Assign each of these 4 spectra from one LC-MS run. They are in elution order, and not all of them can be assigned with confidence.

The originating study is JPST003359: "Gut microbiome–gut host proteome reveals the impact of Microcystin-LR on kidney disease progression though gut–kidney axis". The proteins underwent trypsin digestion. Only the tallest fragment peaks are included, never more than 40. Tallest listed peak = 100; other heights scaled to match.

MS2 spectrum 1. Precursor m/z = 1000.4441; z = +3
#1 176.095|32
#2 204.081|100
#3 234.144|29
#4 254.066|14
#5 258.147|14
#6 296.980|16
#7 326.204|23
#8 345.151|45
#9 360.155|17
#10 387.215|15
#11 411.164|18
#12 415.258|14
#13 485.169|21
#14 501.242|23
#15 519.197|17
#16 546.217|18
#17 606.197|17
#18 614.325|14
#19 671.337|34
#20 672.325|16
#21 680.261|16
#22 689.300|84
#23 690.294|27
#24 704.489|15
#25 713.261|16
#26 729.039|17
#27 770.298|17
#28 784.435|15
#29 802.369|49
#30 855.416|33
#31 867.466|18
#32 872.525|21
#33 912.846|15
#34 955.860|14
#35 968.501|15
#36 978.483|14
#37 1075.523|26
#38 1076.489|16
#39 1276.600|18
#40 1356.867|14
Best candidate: DAVQKEPVQDSC[Carbamidomethyl]GC[Carbamidomethyl]YSVSSVLPGC[Carbamidomethyl]AER via the M+1 peak, 60% or anything else, 40%
Ions assigned:
a3 258.147
y6^2 345.151
int(SSVL) 387.215
b6 671.337
y6 689.300
y6 13C 690.294
y7 802.369
b8 867.466
b16^2 912.846
b9-NH3 978.483
y10 1075.523

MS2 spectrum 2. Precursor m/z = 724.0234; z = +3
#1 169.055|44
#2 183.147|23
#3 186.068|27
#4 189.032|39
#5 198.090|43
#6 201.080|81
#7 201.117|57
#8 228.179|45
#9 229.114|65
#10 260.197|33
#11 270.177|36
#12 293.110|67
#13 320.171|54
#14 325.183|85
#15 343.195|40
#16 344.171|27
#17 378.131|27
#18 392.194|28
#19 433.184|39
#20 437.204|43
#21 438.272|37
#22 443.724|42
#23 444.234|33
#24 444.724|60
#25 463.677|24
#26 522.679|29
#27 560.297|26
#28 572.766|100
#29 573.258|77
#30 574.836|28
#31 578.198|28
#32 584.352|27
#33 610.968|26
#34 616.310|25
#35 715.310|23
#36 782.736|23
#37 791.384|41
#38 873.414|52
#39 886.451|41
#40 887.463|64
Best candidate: YEVPVPLNIPSSPSSTPDNR via the M+1 peak, 65% or YEVPVPLN[Deamidated]IPSSPSSTPDNR, 15% or anything else, 20%
Deamidation and a 13C precursor both add about 1 Da.
Ions assigned, taking the likeliest candidate:
b2 293.110
b3 392.194
y8^2 437.204
y11^2 572.766
y11^2 13C 573.258
y15^2 791.384
y8 873.414

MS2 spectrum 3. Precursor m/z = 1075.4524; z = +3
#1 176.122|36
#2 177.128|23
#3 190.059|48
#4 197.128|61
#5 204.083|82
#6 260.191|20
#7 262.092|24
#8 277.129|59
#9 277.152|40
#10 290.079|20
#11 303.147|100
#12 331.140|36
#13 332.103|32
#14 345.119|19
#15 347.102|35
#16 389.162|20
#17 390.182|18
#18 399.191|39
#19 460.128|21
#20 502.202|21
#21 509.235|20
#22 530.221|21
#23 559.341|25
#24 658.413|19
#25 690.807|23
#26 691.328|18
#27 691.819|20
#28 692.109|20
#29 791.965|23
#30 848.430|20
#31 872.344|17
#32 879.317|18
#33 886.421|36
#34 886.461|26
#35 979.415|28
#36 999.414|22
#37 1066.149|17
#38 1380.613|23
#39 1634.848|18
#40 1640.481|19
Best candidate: EGC[Carbamidomethyl]VC[Carbamidomethyl]DSGFVLSGDTC[Carbamidomethyl]VPVGQC[Carbamidomethyl]GC[Carbamidomethyl]LYNGR via the M+1 peak, 60% or anything else, 40%
Ions assigned:
b3 347.102
y12^2 690.807
y8 999.414
y12 1380.613

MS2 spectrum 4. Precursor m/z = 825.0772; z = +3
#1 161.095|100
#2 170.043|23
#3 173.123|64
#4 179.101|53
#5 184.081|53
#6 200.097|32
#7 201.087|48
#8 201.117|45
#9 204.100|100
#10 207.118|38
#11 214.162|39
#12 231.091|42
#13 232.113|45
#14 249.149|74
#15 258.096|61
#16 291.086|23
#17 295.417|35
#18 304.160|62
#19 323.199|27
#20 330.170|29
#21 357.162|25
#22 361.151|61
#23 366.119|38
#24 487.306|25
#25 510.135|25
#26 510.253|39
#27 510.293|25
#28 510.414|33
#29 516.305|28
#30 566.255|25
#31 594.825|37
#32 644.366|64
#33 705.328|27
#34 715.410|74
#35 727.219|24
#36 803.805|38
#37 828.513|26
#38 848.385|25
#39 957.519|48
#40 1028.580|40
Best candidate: SLC[Carbamidomethyl]PC[Carbamidomethyl]VLNLGENSAELAQLVER via the M+1 peak, 80% or SLC[Carbamidomethyl]PC[Carbamidomethyl]VLN[Deamidated]LGENSAELAQLVER, 5% or anything else, 15%
Deamidation and a 13C precursor both add about 1 Da.
Ions assigned, taking the likeliest candidate:
a2 173.123
b2 201.117
y2 304.160
int(PC[Carbamidomethyl]V) 357.162
b3 361.151
y4 516.305
y5 644.366
y6 715.410
y7 828.513
y8 957.519
y9 1028.580